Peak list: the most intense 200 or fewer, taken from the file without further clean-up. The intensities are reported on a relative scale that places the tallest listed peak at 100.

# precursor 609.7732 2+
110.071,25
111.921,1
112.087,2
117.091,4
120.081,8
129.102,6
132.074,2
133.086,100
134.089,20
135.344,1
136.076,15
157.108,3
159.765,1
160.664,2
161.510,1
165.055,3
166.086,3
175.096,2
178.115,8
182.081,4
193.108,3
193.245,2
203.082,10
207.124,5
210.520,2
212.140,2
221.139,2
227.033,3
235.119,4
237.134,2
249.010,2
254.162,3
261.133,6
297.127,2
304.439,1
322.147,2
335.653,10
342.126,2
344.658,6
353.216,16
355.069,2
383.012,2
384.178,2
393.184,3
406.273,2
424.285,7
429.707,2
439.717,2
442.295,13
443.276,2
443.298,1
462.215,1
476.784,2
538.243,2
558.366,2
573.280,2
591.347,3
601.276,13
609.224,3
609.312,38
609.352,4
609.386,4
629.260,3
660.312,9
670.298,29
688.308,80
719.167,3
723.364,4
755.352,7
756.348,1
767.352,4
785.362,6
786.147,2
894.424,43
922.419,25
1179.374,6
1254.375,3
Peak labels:
166.086 → y1
297.127 → y2
254.162 → b2
601.276 → b5
688.308 → b6
344.658 → b6 2+
785.362 → b7
393.184 → b7 2+
922.419 → b8
237.134 → b2-NH3
670.298 → b6-H2O
335.653 → b6-H2O 2+
767.352 → b7-H2O
384.178 → b7-H2O 2+
573.280 → a5
660.312 → a6
894.424 → a8
629.260 → int. PMSESP
110.071 → Imm-H
112.087 → Imm-R-NH3
120.081 → Imm-F
Hits: {"RPMSESPHMF": 0.99}
Molecular formula: C52H79N15O15S2
Error: -0.2 ppm
Backbone bonds with an ion: 6 of 9
Measured neutral mass: 1217.532 Da

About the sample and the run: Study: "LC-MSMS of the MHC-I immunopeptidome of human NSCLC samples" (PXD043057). The sample is from Homo sapiens. The sample: material: lung tumor tissue; clinical group: non-small cell lung carcinoma; extract: MHC class I immunoprecipitation (W6/32), eluted peptides. There was no protease digestion in this experiment. Analysis was carried out on orbitrap.